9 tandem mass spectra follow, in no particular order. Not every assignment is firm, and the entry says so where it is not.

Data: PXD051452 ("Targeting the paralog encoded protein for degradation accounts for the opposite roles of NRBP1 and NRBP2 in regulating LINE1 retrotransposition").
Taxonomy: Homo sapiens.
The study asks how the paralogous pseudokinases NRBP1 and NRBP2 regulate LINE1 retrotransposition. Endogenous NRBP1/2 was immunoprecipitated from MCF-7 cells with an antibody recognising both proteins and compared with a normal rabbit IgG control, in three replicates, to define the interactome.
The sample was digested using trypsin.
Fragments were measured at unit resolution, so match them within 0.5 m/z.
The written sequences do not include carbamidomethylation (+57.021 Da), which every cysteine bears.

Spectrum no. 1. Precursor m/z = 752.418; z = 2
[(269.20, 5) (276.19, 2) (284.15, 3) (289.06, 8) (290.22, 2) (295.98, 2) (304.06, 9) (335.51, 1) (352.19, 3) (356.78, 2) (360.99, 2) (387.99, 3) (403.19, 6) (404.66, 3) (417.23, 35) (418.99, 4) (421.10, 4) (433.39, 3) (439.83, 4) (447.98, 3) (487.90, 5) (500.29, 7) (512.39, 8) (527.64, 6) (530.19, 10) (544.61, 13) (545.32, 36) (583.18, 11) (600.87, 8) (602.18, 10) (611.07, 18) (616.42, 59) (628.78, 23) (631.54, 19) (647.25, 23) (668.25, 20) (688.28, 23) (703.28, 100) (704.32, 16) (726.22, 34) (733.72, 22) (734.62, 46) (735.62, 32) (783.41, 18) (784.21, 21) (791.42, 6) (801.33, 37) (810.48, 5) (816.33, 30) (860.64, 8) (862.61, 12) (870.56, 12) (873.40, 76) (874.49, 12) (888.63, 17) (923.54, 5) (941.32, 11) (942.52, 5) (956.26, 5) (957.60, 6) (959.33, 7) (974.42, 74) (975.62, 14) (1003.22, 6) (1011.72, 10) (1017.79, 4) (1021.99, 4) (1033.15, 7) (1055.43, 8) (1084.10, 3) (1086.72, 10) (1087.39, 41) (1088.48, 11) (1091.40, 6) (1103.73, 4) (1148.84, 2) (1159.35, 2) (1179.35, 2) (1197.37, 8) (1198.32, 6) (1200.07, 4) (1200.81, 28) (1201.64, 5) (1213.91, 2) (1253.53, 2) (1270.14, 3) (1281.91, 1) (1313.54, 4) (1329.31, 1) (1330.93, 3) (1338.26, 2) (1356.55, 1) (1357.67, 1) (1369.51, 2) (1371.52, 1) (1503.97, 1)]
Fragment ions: y6 at 703.28, y8 at 873.40, y9 at 974.42, y5 at 616.42, y10 at 1087.39, b7 at 801.33, y4 at 545.32, y3 or b3 at 417.23, y7 at 816.33, y11 at 1200.81, b6 at 688.28, b5 at 631.54, b7-H2O at 783.41, b8 at 888.63, y6 iso1 at 704.32, y9 iso1 at 975.62, y10++ at 544.61, y8 iso1 at 874.49, b8-H2O at 870.56, b9-H2O at 941.32, y10 iso1 at 1088.48, b4 at 530.19, b2 at 304.06, y11++ at 600.87, y2 at 289.06, b4-H2O at 512.39, b9 at 959.33, b9-H2O iso1 at 942.52, y9++ at 487.90, y11 iso1 at 1201.64, y6++ at 352.19, a2 at 276.19
What it could be:
#1 W(kyn)LLLTGISAQQNR (prob. 90%)
PTMs: oxidation to kynurenine on W1
Formula: C66H110N20O20
Intensity explained: 61%
Cleavages seen: 9 of 12
Precursor neutral mass: 1502.821 Da

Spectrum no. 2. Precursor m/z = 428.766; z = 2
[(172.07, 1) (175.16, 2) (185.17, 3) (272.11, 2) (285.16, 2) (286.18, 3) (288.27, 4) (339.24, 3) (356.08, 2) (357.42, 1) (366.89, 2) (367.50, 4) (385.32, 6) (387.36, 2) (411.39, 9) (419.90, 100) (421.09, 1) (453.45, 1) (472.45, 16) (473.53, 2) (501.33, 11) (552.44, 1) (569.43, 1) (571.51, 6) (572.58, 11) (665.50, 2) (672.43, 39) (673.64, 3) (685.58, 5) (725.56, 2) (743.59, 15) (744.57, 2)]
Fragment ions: precursor-H2O++ at 419.90, y4 at 472.45, y5 at 571.51, b3 at 385.32, y2 at 288.27, b2 at 286.18, y1 at 175.16, y4 iso1 at 473.53, b6-NH3 at 665.50, b5 at 569.43
What it could be:
#1 (ac)-DKVLAIR (prob. 55%)
#2 EAALIALR (prob. 15%)
#3 something else (prob. 30%)
Another sequence also explains some of the peaks.
Precursor neutral mass: 855.517 Da

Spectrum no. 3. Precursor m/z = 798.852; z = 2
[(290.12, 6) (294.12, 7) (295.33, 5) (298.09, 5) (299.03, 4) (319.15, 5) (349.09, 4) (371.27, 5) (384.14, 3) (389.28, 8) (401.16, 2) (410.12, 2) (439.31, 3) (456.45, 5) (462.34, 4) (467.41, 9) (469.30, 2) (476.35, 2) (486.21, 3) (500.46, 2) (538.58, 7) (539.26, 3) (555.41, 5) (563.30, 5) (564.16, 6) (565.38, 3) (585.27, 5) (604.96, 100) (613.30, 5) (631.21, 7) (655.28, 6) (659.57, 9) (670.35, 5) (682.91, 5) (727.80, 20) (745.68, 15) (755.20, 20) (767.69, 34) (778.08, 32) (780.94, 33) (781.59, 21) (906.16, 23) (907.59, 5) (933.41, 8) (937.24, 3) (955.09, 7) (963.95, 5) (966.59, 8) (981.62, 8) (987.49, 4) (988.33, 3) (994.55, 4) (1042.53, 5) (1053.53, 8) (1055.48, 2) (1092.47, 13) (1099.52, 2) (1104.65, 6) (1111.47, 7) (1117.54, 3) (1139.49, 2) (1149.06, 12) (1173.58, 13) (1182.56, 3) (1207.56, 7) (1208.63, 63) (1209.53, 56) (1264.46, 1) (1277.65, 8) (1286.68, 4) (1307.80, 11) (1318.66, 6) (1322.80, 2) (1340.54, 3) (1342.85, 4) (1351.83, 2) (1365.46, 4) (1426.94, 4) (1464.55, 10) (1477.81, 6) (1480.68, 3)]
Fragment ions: y11++ at 604.96, y11 at 1208.63, y11 iso1 at 1209.53, y12 at 1307.80, b3 at 389.28, y10 at 1111.47, b2 at 290.12, b3-H2O at 371.27, b5-H2O at 555.41, y4 at 462.34, b10-H2O at 1117.54, b4 at 486.21, b11 at 1264.46
What it could be:
#1 (ac)-SCVPSSFAQEESAR (prob. 85%)
#2 something else (prob. 15%)
PTMs: acetylation on the N-terminus
Formula: C65H101N19O26S
Intensity explained: 35%
Cleavages seen: 5 of 13
Precursor neutral mass: 1595.689 Da

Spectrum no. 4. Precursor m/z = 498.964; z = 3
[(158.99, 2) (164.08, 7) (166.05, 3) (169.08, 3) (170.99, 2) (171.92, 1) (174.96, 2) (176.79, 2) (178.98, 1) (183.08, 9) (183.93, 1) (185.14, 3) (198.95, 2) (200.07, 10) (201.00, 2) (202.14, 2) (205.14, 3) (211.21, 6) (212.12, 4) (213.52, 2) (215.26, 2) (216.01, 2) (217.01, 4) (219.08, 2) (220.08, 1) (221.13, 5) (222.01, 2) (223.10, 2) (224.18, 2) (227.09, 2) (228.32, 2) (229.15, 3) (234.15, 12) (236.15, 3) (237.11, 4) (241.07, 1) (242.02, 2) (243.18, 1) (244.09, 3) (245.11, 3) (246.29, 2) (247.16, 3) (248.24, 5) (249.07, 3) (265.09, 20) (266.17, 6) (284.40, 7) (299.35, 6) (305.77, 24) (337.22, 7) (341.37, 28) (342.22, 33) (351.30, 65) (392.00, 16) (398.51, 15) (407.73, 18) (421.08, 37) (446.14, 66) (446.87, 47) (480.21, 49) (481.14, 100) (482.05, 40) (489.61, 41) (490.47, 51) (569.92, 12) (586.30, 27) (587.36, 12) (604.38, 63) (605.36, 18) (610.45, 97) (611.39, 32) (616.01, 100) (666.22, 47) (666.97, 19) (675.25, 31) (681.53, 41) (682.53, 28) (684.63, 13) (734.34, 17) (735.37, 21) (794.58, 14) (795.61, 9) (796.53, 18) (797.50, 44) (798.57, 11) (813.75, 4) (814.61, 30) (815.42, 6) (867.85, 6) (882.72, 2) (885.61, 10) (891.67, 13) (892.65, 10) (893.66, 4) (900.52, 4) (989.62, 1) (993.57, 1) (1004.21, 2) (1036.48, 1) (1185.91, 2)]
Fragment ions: y11++ at 616.01, y5 at 610.45, y8++ at 446.14, b6++ at 351.30, b5 at 604.38, y12++ or b12-H2O++ at 666.22, y6 at 681.53, b6-H2O++ at 342.22, y5 iso1 at 611.39, b12++ at 675.25, b7 at 814.61, y6++ at 341.37, b5-H2O at 586.30, y5++ at 305.77, b2 at 265.09, b7++ at 407.73, b5 iso1 at 605.36, b7-H2O at 796.53, y7 at 794.58, y8 at 891.67, b5-H2O iso1 at 587.36, b10++ at 569.92, b8 at 885.61, y7 iso1 at 795.61, b1 at 164.08, b7 iso1 at 815.42, b2-H2O at 247.16
What it could be:
#1 (+26)-HTPELPLAPRPLK (prob. 75%)
#2 something else (prob. 25%)
Precursor neutral mass: 1493.870 Da

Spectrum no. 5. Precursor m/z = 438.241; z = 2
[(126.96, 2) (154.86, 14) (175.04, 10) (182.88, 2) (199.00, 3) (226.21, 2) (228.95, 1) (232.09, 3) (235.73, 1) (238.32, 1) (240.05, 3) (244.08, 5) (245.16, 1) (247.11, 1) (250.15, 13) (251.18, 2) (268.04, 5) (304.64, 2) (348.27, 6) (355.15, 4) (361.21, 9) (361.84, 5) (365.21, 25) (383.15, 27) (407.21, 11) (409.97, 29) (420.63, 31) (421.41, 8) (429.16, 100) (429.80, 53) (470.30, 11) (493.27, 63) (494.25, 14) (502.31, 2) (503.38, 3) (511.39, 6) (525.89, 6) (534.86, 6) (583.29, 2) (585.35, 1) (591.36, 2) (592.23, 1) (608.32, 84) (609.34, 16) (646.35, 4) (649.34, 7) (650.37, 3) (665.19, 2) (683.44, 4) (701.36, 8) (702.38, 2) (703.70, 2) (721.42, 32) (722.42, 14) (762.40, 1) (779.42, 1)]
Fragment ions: precursor-H2O++ at 429.16, y4 at 608.32, y3 at 493.27, y5 at 721.42, y6++ at 409.97, b4 at 383.15, y2 at 365.21, y4 iso1 at 609.34, y5 iso1 at 722.42, b3-H2O at 250.15, y1 at 175.04, y5++ at 361.21, b6 at 701.36, b5 at 511.39, b3 at 268.04, b6-H2O at 683.44, y4++ at 304.64, b6 iso1 at 702.38
What it could be:
#1 GPLDKW(kyn)R (prob. 90%)
PTMs: oxidation to kynurenine on W6
Formula: C39H62N12O11
Intensity explained: 66%
Cleavages seen: 6 of 6
Precursor neutral mass: 874.467 Da

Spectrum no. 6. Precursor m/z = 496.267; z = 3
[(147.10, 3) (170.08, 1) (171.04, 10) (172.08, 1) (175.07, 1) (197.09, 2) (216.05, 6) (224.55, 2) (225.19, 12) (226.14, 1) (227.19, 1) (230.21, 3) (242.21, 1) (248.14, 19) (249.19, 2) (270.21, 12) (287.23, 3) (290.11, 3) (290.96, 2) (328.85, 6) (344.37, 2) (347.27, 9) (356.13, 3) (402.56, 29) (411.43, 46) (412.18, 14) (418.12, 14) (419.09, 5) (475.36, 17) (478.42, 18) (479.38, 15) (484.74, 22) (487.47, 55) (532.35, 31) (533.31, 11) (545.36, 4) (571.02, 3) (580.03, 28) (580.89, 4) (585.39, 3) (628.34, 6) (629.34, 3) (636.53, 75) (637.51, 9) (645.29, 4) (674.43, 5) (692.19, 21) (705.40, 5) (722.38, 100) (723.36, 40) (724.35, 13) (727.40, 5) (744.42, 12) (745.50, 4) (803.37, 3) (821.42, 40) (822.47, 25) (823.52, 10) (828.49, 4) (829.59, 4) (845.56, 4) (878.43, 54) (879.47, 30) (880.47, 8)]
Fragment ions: y10++ at 636.53, y6++ at 402.56, y9++ at 580.03, y3 at 418.12, b2 at 216.05, y5 at 674.43, y3 iso1 at 419.09, y6 at 803.37, y2-NH3 at 287.23
What it could be:
#1 NTINKLEE(me)LNER (prob. 30%)
#2 NTINKLEELNE(me)R (prob. 5%)
#3 something else (prob. 65%)
Too few site-determining ions to place the modification firmly.
Precursor neutral mass: 1485.779 Da

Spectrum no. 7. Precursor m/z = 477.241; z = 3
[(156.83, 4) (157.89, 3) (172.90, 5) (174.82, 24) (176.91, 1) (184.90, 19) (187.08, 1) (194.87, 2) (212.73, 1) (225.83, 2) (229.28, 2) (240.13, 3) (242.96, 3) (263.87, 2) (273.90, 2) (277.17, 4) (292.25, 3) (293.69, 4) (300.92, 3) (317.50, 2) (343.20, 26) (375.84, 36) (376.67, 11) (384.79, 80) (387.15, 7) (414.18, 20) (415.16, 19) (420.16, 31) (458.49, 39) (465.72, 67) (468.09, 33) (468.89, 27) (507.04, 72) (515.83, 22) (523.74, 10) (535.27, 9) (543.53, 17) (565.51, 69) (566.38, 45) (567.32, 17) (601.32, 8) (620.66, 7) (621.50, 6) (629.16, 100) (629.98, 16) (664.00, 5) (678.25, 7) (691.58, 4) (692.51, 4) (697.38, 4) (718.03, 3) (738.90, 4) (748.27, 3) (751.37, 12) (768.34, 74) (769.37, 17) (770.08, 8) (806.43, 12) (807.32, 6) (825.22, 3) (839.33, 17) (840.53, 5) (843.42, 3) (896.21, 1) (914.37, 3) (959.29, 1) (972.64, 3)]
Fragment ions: y12++ at 629.16, y12+++ at 420.16, y5 at 601.32, y6-H2O at 697.38, b4 at 229.28
What it could be:
#1 GGGGFHSGGNRGRGR picked at isotope +1 (prob. 55%)
#2 something else (prob. 45%)
Precursor neutral mass: 1428.701 Da (M+1 peak)

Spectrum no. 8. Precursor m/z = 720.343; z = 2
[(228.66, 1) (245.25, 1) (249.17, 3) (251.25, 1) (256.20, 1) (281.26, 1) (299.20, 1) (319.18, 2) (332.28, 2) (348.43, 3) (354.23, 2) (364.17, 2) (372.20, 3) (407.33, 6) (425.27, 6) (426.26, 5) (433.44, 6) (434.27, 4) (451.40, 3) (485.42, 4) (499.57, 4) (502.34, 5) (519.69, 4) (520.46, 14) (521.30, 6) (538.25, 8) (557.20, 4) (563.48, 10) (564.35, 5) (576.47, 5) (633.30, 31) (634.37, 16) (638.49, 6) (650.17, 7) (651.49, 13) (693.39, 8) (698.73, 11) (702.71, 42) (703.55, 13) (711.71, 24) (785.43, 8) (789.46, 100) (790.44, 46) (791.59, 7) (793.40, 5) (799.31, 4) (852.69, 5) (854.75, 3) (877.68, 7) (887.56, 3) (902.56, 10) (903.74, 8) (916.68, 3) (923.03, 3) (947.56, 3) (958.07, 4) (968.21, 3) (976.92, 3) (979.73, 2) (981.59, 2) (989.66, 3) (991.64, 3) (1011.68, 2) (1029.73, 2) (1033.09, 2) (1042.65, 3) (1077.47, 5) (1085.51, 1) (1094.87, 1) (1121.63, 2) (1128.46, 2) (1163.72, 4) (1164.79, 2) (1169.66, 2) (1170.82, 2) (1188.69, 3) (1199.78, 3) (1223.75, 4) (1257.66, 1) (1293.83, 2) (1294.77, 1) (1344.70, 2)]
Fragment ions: y7 at 789.46, y7 iso1 at 790.44, b6-H2O at 633.30, precursor-H2O++ at 711.71, b6-H2O iso1 at 634.37, b5-H2O at 520.46, b6 at 651.49, y8 at 902.56, y5 at 563.48, b5 at 538.25, b8 at 877.68, b4-H2O at 433.44, b5-H2O iso1 at 521.30, y5 iso1 at 564.35, y11 at 1163.72, b4 at 451.40, a2 at 249.17, y9 at 989.66, y3 at 319.18, b10 at 1121.63, y11 iso1 at 1164.79
What it could be:
#1 (+26)-YSSSSIPEPFGSR (prob. 85%)
#2 something else (prob. 15%)
PTMs: an acetaldehyde adduct on the N-terminus
Intensity explained: 55%
Cleavages seen: 6 of 12
Precursor neutral mass: 1438.671 Da

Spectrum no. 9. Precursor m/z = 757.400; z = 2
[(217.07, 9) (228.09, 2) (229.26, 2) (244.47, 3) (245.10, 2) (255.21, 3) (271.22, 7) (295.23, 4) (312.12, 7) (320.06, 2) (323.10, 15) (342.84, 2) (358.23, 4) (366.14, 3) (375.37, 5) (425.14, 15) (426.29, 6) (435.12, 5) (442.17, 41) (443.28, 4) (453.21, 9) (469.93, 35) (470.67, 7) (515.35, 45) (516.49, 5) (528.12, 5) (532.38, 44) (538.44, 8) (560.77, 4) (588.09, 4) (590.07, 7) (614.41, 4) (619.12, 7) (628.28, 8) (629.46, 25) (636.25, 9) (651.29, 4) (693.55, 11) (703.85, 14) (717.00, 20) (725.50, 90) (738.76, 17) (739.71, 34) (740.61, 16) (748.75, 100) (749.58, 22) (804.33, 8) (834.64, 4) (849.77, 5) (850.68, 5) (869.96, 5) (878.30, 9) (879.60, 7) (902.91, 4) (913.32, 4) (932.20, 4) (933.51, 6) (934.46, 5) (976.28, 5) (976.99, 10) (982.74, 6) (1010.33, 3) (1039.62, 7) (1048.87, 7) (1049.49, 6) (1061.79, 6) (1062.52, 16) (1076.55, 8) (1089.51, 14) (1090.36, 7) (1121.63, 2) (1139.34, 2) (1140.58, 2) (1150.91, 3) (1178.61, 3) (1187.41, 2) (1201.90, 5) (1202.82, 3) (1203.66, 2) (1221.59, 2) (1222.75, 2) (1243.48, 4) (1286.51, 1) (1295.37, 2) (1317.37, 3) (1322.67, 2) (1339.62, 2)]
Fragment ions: precursor-H2O++ at 748.75, y3 at 425.14, b9 at 1089.51, y7 at 878.30, b5 at 636.25, y4 at 538.44, y2 at 312.12, b5-NH3 at 619.12, b9 iso1 at 1090.36, y3 iso1 at 426.29, y5 at 651.29, b11 at 1339.62, b2 at 228.09, b11-NH3 at 1322.67
What it could be:
#1 (ac)-QGYNMLNLLIHR (prob. 80%)
#2 something else (prob. 20%)
Precursor neutral mass: 1512.785 Da